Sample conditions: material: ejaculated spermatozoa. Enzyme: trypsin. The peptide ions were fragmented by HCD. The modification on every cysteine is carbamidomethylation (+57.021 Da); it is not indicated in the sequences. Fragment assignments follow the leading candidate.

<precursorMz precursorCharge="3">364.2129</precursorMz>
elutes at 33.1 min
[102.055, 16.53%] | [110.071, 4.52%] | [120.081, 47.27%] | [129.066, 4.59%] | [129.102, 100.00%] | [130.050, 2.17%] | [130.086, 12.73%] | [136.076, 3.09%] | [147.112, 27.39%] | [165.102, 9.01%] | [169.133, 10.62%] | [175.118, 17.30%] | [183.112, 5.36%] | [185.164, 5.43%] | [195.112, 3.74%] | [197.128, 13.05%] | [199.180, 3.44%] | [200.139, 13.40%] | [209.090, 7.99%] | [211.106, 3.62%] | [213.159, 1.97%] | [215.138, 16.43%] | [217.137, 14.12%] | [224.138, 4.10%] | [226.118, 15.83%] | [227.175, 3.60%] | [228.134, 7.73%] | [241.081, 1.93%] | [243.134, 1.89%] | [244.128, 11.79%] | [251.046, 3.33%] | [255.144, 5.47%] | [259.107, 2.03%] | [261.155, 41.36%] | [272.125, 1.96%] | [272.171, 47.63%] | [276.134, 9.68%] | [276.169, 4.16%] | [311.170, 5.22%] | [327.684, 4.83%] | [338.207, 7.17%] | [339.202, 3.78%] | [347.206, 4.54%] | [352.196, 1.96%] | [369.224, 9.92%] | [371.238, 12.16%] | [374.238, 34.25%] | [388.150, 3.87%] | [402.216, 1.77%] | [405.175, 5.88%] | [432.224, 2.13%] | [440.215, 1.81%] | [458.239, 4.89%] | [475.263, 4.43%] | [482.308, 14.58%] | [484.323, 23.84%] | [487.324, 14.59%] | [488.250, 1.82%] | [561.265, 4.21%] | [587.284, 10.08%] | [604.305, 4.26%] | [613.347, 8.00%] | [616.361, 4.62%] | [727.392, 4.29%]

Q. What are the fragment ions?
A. 129.10: y1-H2O, 120.08: immonium F, 261.16: y2, 374.24: y3, 147.11: y1, 102.06: immonium E, 487.32: y4, 200.14: b2, 130.09: y1-NH3, 244.13: y2-NH3, 587.28: b5-NH3, 165.10: b3-H2O²⁺, 405.18: int(FQE), 183.11: b2-NH3, 458.24: b4-NH3, 616.36: y5, 347.21: b3, 475.26: b4, 727.39: y6-NH3, 604.31: b5

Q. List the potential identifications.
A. AKFQELLNK
Probability correct: 99%

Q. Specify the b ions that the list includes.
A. b2, b3, b4 and b5.

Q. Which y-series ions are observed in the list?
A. y1, y2, y3, y4 and y5.

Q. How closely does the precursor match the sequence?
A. With a calculated m/z of 364.2134, the error comes to -1.3 ppm.

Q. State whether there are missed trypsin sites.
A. Count: 1. Location: after K2.